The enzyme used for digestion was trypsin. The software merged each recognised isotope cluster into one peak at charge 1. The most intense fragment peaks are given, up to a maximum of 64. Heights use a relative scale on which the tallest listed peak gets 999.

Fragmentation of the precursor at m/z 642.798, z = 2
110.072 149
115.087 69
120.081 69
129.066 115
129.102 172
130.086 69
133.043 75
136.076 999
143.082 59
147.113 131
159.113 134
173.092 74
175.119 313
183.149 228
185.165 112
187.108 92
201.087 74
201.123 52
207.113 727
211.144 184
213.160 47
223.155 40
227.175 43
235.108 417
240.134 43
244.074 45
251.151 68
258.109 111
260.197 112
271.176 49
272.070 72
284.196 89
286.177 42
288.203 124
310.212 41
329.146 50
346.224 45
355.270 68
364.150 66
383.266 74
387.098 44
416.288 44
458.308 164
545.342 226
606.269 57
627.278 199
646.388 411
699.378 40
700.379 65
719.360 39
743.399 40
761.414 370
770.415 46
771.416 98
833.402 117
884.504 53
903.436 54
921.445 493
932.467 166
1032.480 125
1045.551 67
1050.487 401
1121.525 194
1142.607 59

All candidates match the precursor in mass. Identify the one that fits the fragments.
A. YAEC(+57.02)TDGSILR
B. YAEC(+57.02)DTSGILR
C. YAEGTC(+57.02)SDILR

Chosen: B (YAEC(+57.02)DTSGILR).

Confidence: 99%
Peak labels: 175.119 y1 +R, 288.203 y2 +L, 458.308 y4 +GI, 545.342 y5 +S, 646.388 y6 +T, 761.414 y7 +D, 921.445 y8 +C(+57.02), 1050.487 y9 +E, 1121.525 y10 +A, 235.108 b2 +YA, 364.150 b3 +E, 271.176 y2-NH3, 743.399 y7-H2O, 903.436 y8-H2O, 1032.480 y9-H2O, 207.113 a2, 173.092 int. AE-CO, 201.087 int. AE, 227.175 int. IL, 284.196 int. GIL, 133.043 immonium C(cam), 136.076 immonium Y